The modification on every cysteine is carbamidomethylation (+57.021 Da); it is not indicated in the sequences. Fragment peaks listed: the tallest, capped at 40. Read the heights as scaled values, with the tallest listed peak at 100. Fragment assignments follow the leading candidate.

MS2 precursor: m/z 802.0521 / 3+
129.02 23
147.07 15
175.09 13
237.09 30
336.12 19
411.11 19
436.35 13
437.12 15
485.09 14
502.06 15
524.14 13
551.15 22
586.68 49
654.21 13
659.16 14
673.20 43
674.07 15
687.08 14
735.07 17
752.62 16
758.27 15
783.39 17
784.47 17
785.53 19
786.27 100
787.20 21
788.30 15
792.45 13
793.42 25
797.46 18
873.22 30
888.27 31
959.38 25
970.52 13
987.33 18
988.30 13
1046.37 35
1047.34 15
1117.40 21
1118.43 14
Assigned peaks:
147.07	y1 +K
411.11	y3 +TY
524.14	y4 +L
888.27	y7 +SNY
959.38	y8 +A
1046.37	y9 +S
1117.40	y10 +A
673.20	b6
786.27	b7 +I
873.22	b8 +S
437.12	b8(2+)
987.33	b9 +N
551.15	b10(2+) +N
586.68	b11(2+) +A
793.42	b16-18(2+)
129.02	a1 or y1-18
674.07	b6 isotope
787.20	b7 isotope
988.30	b9 isotope
1047.34	y9 isotope
1118.43	y10 isotope
Possible sequences:
1. RDQTTAISNNADASASNYLTYK - 99%
PTMs: none; Mass error: +1.8 ppm; Matched intensity: 65%; Bonds covered: 13 of 21; Order not fixed by the main ion series: R1-A6, S16-Y18, T20-Y21

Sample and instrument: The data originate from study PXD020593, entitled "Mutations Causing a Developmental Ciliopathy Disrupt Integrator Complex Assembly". Species listed for the study: Drosophila melanogaster and Homo sapiens. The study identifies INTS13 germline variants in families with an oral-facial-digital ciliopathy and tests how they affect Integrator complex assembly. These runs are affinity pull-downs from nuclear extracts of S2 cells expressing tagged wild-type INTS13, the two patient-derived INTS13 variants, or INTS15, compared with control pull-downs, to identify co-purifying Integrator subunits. Recorded for this sample: strain: S2. Protease used: trypsin. MS used: Orbitrap Fusion. MS2 resolution: low (0.5 m/z tolerance).